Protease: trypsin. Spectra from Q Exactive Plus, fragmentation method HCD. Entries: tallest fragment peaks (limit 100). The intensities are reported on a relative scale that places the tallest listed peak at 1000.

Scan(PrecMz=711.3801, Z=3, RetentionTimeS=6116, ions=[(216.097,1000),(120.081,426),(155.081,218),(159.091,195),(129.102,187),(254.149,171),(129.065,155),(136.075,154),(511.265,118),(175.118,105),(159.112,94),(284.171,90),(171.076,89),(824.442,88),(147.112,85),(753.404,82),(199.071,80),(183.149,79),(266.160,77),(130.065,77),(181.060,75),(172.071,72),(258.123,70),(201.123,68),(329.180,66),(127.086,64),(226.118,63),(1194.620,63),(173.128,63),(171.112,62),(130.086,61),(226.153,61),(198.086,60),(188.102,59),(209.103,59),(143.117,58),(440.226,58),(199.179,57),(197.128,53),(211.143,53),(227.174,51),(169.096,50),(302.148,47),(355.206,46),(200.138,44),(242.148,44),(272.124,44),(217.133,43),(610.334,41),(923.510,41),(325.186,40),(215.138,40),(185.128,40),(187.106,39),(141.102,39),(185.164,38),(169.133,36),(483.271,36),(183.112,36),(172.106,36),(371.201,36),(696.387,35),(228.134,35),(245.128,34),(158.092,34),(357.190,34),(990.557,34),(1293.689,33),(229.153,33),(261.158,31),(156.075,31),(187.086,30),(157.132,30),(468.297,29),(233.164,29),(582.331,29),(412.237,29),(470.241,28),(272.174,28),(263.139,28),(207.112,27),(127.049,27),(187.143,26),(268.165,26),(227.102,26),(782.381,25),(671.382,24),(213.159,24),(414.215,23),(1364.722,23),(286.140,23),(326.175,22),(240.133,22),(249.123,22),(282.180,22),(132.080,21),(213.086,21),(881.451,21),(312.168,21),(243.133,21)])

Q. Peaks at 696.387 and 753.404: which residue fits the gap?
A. The gap is 57.017, which matches glycine (G), residue mass 57.021.

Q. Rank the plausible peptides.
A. TNLPGVWAVGDVVAGPMLAHK (99%)

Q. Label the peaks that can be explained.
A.
* 147.112 = y1 +K
* 284.171 = y2 +H
* 355.206 = y3 +A
* 468.297 = y4 +L
* 696.387 = y6 +PM
* 753.404 = y7 +G
* 824.442 = y8 +A
* 923.510 = y9 +V
* 1194.620 = y12 +GDV
* 1293.689 = y13 +V
* 1364.722 = y14 +A
* 216.097 = b2 +TN
* 329.180 = b3 +L
* 582.331 = b6 +PGV
* 129.102 = y1-H2O
* 130.086 = y1-NH3
* 266.160 = y2-H2O
* 198.086 = b2-H2O
* 199.071 = b2-NH3
* 188.102 = a2
* 226.118 = int(AGP)
* 228.134 = int(AVG)
* 254.149 = int(PGV)
* 268.165 = int(LPG)
* 272.124 = int(VGD)
* 325.186 = int(NLP)
* 357.190 = int(VWA)
* 414.215 = int(GVWA)
* 440.226 = int(PGVW)
* 511.265 = int(PGVWA)
* 610.334 = int(PGVWAV)
* 159.091 = imm. W

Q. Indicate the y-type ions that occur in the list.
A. y1, y2, y3, y4, y6, y7, y8, y9, y12, y13 and y14.